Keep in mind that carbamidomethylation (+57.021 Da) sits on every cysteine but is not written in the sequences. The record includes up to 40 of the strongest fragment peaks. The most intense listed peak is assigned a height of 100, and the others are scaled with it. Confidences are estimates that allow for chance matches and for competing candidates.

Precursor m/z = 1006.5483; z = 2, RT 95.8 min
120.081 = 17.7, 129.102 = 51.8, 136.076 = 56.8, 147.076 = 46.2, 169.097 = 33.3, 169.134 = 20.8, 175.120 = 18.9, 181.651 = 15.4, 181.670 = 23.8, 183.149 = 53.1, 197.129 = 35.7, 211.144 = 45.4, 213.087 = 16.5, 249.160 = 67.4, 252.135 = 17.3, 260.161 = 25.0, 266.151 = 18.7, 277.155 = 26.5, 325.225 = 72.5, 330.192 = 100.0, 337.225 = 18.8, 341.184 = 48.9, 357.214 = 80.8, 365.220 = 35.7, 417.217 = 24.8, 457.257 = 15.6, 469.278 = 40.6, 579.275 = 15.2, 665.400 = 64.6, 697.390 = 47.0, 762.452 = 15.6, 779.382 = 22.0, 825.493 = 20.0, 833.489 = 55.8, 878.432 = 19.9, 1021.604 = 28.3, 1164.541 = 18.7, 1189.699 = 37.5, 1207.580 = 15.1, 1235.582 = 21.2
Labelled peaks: 147.076 y1+ +Q; 260.161 y2+ +L; 357.214 y3+ +P; 697.390 y7+; 1021.604 y10+ +PVK; 1189.699 y12+ +PA; 277.155 b2+ +YL; 249.160 a2+; 266.151 PAP internal; 325.225 PVK internal; 341.184 PTAA internal; 365.220 PAPV internal; 136.076 imm(Y)
Proposed peptide: YLMGSSALPAPVKPTAAPLQ (90%)
Molecular formula: C92H150N22O26S | Theoretical neutral mass: 2011.0812 Da | Intensity explained: 42% | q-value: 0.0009 | Protein: Glutamate synthase [NADPH] small chain (gltD, P9WN19) | Order taken from the database: Y1-L2, M3-L8, P9-A10, P11-K13, P14-A17

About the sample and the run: Species of origin: Mycobacterium tuberculosis H37Rv. Proteolysis: trypsin. Instrument of acquisition: Orbitrap Eclipse.